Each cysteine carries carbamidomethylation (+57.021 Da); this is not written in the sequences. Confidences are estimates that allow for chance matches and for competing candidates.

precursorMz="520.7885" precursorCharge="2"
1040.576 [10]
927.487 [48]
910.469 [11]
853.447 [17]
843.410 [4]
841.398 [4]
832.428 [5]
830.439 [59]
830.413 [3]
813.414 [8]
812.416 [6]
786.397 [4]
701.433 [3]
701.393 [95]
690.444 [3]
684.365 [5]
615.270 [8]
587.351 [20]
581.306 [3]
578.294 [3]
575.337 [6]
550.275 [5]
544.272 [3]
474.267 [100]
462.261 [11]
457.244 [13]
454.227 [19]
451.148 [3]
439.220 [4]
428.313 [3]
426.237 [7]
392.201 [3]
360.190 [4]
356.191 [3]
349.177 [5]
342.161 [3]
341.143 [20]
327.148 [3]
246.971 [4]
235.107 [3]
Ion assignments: 474.267 = y4; 587.351 = y5 +L; 701.393 = y6 +N; 830.439 = y7 +E; 927.487 = y8 +P; 454.227 = b4; 360.190 = y3-NH3; 457.244 = y4-NH3; 684.365 = y6-NH3; 813.414 = y7-NH3; 910.469 = y8-NH3; 426.237 = a4; 1040.576 = precursor; 341.143 = int. PEN
Proposed sequence: LPENLPTTR
Estimated confidence: near certain
Calculated monoisotopic mass: 1039.5662 Da | Mass error: -3.6 ppm | Matched intensity: 77% | Backbone bonds with an ion: 5 of 8 | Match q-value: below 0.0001 | Species: Schizosaccharomyces pombe | Observed mass: 1039.562 Da

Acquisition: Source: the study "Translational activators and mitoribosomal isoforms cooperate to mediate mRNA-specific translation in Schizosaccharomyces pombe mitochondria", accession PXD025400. The sample was taken from Schizosaccharomyces pombe 927. The sample: material: mitochondria; extract: anti-cMyc immunoprecipitate. Proteolysis: trypsin. Tandem mass spectra were obtained on timsTOF Pro.